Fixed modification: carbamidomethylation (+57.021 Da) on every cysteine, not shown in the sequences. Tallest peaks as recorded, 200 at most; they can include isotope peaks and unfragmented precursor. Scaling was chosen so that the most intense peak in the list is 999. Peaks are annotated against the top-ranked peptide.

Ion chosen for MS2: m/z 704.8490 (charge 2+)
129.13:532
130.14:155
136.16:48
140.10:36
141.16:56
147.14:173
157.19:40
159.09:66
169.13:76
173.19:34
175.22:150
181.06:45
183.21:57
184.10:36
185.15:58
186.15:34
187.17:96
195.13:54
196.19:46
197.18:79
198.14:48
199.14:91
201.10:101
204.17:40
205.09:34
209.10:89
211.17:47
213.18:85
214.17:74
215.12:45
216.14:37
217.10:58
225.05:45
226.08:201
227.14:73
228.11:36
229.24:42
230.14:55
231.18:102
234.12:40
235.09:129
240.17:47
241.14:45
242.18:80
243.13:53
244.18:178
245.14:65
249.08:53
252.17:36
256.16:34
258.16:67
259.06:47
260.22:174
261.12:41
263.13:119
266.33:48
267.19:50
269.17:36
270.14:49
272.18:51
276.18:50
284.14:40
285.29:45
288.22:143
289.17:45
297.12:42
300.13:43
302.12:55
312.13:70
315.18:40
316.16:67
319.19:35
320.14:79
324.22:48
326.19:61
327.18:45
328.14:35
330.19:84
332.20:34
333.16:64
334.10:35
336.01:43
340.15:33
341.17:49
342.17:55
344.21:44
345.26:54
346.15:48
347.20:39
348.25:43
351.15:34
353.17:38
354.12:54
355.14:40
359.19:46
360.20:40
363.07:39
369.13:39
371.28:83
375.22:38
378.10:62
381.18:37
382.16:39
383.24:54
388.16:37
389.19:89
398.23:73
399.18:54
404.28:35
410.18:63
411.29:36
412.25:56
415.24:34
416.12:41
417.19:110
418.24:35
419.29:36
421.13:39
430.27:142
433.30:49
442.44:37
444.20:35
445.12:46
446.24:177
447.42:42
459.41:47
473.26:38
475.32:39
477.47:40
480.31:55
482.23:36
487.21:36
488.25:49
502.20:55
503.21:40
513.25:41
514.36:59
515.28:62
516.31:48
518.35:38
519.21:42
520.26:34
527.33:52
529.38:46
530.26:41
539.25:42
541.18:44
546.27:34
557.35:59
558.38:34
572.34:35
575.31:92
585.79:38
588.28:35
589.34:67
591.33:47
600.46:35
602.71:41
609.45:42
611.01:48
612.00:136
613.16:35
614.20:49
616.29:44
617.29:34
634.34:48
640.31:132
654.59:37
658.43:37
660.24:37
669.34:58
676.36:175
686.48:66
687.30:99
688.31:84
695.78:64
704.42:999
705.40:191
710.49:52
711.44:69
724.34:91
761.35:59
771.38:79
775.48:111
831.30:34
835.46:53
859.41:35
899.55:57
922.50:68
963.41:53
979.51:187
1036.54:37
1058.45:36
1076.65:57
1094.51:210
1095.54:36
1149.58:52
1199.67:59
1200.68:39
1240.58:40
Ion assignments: 129.13 = y1-H2O, 1094.51 = y10, 979.51 = y9, 446.24 = y4, 676.36 = y6, 260.22 = y2, 147.14 = y1, 430.27 = b4, 612.00 = y11^2, 775.48 = y7, 187.17 = b2, 575.31 = y5, 389.19 = y3, 371.28 = y3-H2O, 242.18 = y2-H2O, 169.13 = b2-H2O, 922.50 = y8, 159.09 = a2, 695.78 = precursor-H2O^2, 557.35 = y5-H2O, 412.25 = b4-H2O, 963.41 = b9, 1149.58 = b11, 634.34 = b6, 616.29 = b6-H2O, 297.12 = b3-H2O, 447.42 = y4 13C, 315.18 = b3, 658.43 = y6-H2O, 487.21 = b5, 1095.54 = y10 13C
Match: ADKDGFVTEGELK (confidence 0.99)
Molecular formula: C61H97N15O23
Monoisotopic mass: 1407.6882 Da
Backbone bonds with an ion: 11 of 12
Neutral mass: 1407.683 Da
Termini: one end was not made by the enzyme

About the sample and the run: The biological source of the sample is Homo sapiens. Cleavage enzyme: trypsin. The instrument in this experiment was Q Exactive HF; ions were fragmented by HCD. MS2 resolution: low (0.5 m/z tolerance).